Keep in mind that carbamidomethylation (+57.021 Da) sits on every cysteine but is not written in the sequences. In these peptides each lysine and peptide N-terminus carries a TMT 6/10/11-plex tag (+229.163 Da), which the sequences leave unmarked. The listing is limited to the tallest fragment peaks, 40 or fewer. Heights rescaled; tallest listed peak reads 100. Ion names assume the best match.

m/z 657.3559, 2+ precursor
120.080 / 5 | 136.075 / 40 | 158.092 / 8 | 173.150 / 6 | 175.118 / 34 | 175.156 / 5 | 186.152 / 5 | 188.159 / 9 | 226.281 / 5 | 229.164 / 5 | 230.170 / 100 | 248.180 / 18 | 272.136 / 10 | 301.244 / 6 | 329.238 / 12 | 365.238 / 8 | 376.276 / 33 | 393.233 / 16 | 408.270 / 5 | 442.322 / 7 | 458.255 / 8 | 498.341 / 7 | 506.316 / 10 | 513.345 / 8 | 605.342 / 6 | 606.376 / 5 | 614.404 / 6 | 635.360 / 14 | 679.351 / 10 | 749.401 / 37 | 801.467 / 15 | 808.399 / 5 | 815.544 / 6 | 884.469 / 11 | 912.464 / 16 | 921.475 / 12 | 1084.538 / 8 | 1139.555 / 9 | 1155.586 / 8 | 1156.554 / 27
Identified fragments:
imm. Y 136.075
y1-NH3 158.092
y1 175.118
cleaved tag 230.170
y2-NH3 272.136
a1 365.238
b1 393.233
b2 506.316
b3 635.360
y5 679.351
b4 749.401
y6 808.399
a5 884.469
b5 912.464
y7 921.475
Best match: YLENYLNR
Estimated probability: 99%
Competing matches: n/a
PTMs: only the fixed ones; Formula: C57[13C]4H93N14[15N]O17; Explained intensity: 58%; Cleavages seen: 6 of 7; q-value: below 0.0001; Protein match: Phospholipase D2 (PLD2, O14939); Stretches of unproven order: L6-N7

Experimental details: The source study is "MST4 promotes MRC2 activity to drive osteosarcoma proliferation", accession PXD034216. Sample: Homo sapiens. Conditions of this sample: strain: SaOS-2; material: osteosarcoma cells; tmt mix: MST4 overexpression and empty vector control, three replicates each. The peptides come from proteins digested with trypsin. Note that the data were acquired on Orbitrap Fusion with HCD fragmentation.